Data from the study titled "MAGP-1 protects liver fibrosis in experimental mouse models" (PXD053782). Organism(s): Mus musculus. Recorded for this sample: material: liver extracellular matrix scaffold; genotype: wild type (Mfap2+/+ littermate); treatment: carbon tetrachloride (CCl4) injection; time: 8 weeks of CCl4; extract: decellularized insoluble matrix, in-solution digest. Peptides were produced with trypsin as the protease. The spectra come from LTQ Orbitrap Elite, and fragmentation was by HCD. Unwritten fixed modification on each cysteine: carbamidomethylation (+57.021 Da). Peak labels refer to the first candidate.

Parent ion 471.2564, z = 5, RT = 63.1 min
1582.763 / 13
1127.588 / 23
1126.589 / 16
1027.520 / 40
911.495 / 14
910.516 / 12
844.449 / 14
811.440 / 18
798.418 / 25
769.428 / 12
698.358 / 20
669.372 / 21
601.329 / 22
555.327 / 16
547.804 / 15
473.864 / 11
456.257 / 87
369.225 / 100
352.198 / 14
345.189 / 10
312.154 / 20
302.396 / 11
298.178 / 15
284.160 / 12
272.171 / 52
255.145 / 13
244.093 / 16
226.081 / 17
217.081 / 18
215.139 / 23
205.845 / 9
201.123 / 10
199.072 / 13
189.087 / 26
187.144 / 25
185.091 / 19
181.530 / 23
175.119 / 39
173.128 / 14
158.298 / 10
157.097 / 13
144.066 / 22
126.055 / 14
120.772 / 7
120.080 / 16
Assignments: 157.097 -> int(GV); 175.119 -> y1; 185.091 -> int(SP); 187.144 -> int(TL-CO); 189.087 -> a2; 199.072 -> b2-H2O; 215.139 -> int(TL); 217.081 -> b2; 226.081 -> int(EN-H2O); 244.093 -> int(EN); 255.145 -> y2-NH3; 272.171 -> y2; 284.160 -> int(VSP); 312.154 -> b3-H2O; 345.189 -> int(TSR); 352.198 -> y3-NH3; 369.225 -> y3; 456.257 -> y4; 555.327 -> y5; 669.372 -> y6; 769.428 -> b15-NH3++; 798.418 -> y7; 911.495 -> y8; 1027.520 -> b10; 1126.589 -> b11
First choice: DTLTSRPAQGVITTLENVSPPR
Certainty: confident, 99%
Modified residues: none; Share of listed intensity explained: 69%; Cleavages seen: 11 of 21; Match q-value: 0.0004; Source protein: Fibronectin (Fn1, P11276); Protein positions: 1887-1908; Observed mass: 2351.246 Da